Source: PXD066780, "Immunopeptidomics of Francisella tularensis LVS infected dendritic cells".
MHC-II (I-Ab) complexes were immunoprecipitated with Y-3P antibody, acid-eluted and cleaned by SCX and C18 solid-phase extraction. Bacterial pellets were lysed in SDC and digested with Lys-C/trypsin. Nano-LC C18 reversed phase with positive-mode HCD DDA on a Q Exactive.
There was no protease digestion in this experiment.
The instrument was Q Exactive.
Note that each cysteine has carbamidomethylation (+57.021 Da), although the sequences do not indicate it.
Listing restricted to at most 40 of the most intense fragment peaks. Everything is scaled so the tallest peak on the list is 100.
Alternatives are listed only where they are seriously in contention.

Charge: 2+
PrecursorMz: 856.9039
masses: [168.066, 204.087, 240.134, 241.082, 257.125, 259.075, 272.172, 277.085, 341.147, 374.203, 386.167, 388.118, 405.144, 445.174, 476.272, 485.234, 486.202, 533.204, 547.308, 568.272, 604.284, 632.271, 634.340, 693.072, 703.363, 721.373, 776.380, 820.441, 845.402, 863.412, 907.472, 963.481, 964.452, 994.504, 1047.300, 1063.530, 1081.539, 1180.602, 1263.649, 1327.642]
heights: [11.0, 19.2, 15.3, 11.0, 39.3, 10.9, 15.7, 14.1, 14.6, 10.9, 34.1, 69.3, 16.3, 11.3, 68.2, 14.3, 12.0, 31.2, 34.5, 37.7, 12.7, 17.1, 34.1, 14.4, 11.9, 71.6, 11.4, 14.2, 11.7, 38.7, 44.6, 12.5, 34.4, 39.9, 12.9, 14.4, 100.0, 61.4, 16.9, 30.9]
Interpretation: GAQEM(+15.99)VSSSVSSAKETV (99%)
Error: -0.1 ppm; Share of listed intensity explained: 69%; Bond coverage: 11 of 16; Protein's organism: Mus musculus; Neutral mass: 1711.793 Da; Stretches of unproven order: G1-Q3, K14-V17
Explained peaks: b3 at 257.125, EM(+15.99)-18 internal at 259.075, EM(+15.99) internal at 277.085, SSAK internal at 374.203, b4 at 386.167, QEM(+15.99) internal at 405.144, y4 at 476.272, b5 at 533.204, y5 at 547.308, b6-64 at 568.272, b6 at 632.271, y6 at 634.340, y7-18 at 703.363, y7 at 721.373, y8 at 820.441, y9 at 907.472, y10 at 994.504, y11-18 at 1063.530, y11 at 1081.539, y12 at 1180.602, y13-64 at 1263.649, y13 at 1327.642